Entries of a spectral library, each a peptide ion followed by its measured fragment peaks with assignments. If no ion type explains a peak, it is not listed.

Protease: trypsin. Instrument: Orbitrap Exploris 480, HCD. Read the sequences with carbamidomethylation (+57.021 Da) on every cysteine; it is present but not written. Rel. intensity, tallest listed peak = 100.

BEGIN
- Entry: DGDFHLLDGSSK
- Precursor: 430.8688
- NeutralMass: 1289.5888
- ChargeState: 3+
mz[110.07]=66 "imm. H"
mz[120.08]=60 "imm. F"
mz[129.10]=100 "y1-H2O"
mz[130.09]=43 "y1-NH3"
mz[145.06]=33 "a2"
mz[147.11]=94 "y1"
mz[173.06]=30 "b2"
mz[234.14]=28 "y2"
mz[378.20]=46 "y4"
mz[398.22]=16 "internal FHL"
mz[400.16]=13 "internal DFH"
mz[428.73]=28 "y8²⁺"
mz[493.22]=50 "y5"
mz[559.78]=13 "y10²⁺"
mz[572.21]=12 "b5"
mz[606.31]=14 "y6"
mz[719.39]=33 "y7"
END
How sure: very high

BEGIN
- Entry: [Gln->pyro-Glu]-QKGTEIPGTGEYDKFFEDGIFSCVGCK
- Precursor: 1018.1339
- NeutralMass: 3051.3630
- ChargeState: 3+
mz[120.08]=11 "imm. F"
mz[129.10]=22 "y1-H2O"
mz[136.08]=7 "imm. Y"
mz[240.14]=13 "b2"
mz[297.16]=6 "b3"
mz[364.17]=15 "y3"
mz[380.19]=6 "b4-H2O"
mz[398.20]=6 "b4"
mz[442.19]=6 "internal PGTGE"
mz[463.23]=9 "y4"
mz[509.24]=11 "b5-H2O"
mz[527.25]=22 "b5"
mz[552.28]=5 "internal KFFE"
mz[612.34]=21 "a6"
mz[622.32]=13 "b6-H2O"
mz[640.33]=32 "b6"
mz[710.30]=12 "y6"
mz[857.36]=20 "y7"
mz[977.43]=9 "y16-H2O²⁺"
mz[1027.48]=17 "y9"
mz[1142.51]=21 "y10"
mz[1198.02]=12 "y21-H2O²⁺"
mz[1207.03]=100 "y21²⁺"
mz[1271.54]=20 "y11"
mz[1418.62]=23 "y12"
END
How sure: high

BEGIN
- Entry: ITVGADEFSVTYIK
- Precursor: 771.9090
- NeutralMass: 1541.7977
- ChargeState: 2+
mz[120.08]=4 "imm. F"
mz[129.10]=6 "y1-H2O"
mz[130.09]=6 "y1-NH3"
mz[136.08]=6 "imm. Y"
mz[147.11]=13 "y1"
mz[157.10]=11 "internal VG"
mz[173.13]=28 "internal TV-CO"
mz[183.11]=4 "internal TV-H2O"
mz[187.07]=2 "internal AD"
mz[187.14]=40 "a2"
mz[197.13]=43 "b2-H2O"
mz[201.12]=11 "internal TV"
mz[215.14]=39 "b2"
mz[228.13]=5 "internal VGA"
mz[244.09]=4 "internal GAD"
mz[245.08]=6 "internal DE"
mz[258.15]=10 "internal TVG"
mz[260.20]=7 "y2"
mz[296.20]=18 "b3-H2O"
mz[329.18]=5 "internal TVGA"
mz[343.16]=8 "internal VGAD"
mz[371.23]=3 "b4"
mz[373.14]=3 "internal GADE"
mz[392.15]=3 "internal DEF"
mz[423.26]=10 "y3"
mz[524.31]=23 "y4"
mz[623.38]=8 "y5"
mz[664.84]=4 "y12²⁺"
mz[710.41]=22 "y6"
mz[857.48]=26 "y7"
mz[968.51]=3 "y8-H2O"
mz[986.52]=18 "y8"
mz[1101.55]=33 "y9"
mz[1172.58]=19 "y10"
mz[1211.60]=4 "y11-H2O"
mz[1229.60]=100 "y11"
mz[1328.67]=35 "y12"
mz[1429.72]=8 "y13"
END
How sure: very high